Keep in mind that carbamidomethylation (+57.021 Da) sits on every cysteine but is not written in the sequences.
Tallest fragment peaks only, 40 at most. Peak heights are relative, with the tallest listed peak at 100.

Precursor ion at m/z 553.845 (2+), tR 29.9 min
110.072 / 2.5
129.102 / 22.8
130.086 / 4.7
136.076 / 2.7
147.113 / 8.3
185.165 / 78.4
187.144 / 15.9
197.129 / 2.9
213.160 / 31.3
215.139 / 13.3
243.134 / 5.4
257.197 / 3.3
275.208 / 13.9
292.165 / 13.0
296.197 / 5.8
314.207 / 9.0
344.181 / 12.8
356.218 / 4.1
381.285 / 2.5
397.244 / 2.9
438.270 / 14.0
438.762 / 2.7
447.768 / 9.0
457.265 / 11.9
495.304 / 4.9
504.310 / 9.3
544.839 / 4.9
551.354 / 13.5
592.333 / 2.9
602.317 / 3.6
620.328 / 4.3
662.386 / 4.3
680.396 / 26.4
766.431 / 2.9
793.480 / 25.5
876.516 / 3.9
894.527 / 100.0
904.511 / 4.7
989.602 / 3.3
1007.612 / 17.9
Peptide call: VLTLELYKK [0.99]
Monoisotopic mass: 1105.6747 Da
Intensity explained: 96%
Backbone bonds with an ion: 8 of 8
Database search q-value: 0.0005
Organism: Homo sapiens
Neutral mass: 1105.675 Da
Residues the ladder does not order: none
Fragment assignments:
- y1-H2O, 129.102
- y1-NH3, 130.086
- immonium Y, 136.076
- y1, 147.113
- a2, 185.165
- internal-LT-CO, 187.144
- internal-LT-H2O, 197.129
- b2, 213.160
- internal-LT, 215.139
- internal-LE, 243.134
- y2-H2O, 257.197
- y2, 275.208
- internal-YK, 292.165
- b3-H2O, 296.197
- b3, 314.207
- internal-TLE, 344.181
- internal-LEL, 356.218
- y6^2+, 397.244
- y3, 438.270
- y7-H2O^2+, 438.762
- y7^2+, 447.768
- internal-LTLE, 457.265
- y8-H2O^2+, 495.304
- y8^2+, 504.310
- p-H2O^2+, 544.839
- y4, 551.354
- y5-H2O, 662.386
- y5, 680.396
- y6, 793.480
- y7-H2O, 876.516
- y7, 894.527
- y8-H2O, 989.602
- y8, 1007.612

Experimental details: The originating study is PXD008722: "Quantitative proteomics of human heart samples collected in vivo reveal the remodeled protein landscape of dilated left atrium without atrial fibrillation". Organism(s): Homo sapiens. Digestion protease: trypsin. How were the spectra acquired? On Q Exactive, using HCD.